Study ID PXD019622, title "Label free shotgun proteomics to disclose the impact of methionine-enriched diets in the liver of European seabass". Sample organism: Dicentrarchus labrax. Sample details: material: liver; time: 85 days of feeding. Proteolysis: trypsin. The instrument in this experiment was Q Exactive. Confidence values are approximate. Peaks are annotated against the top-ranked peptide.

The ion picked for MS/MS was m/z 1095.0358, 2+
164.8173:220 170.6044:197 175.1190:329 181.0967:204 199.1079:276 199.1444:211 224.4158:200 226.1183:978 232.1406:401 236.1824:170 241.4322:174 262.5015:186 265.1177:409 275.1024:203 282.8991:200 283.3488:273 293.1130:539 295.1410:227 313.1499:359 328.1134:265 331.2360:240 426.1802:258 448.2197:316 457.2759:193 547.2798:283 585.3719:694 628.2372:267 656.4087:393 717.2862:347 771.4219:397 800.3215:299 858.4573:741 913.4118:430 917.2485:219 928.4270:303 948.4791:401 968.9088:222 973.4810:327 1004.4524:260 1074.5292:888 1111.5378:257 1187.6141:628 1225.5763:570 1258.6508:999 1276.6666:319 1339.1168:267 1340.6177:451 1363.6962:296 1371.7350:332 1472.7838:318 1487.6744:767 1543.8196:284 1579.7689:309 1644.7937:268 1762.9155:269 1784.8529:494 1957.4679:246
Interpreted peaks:
1258.6508: y12
1074.5292: y10
858.4573: y8
1187.6141: y11
913.4118: b9-H2O
771.4219: y7
313.1499: internal PQS
717.2862: b7
1371.7350: y13
973.4810: y9
1472.7838: y14
800.3215: b8-H2O
1543.8196: y15
628.2372: b6-H2O
328.1134: internal PDD
331.2360: y3
295.1410: internal PQS-H2O
Proposed sequence: SDPQSMATIAITDSPDDIALK
Conf.: 99%
Mods: none
Chemical formula: C92H153N23O36S
Calculated mass: 2188.0569 Da
Protein: Tryptophan--tRNA ligase, mitochondrial (wars2, A0A8C4HPG9)
Protein's organism: Dicentrarchus labrax
Measured neutral mass: 2188.057 Da
Order not shown by the fragments: S1-M6, P15-I18, A19-K21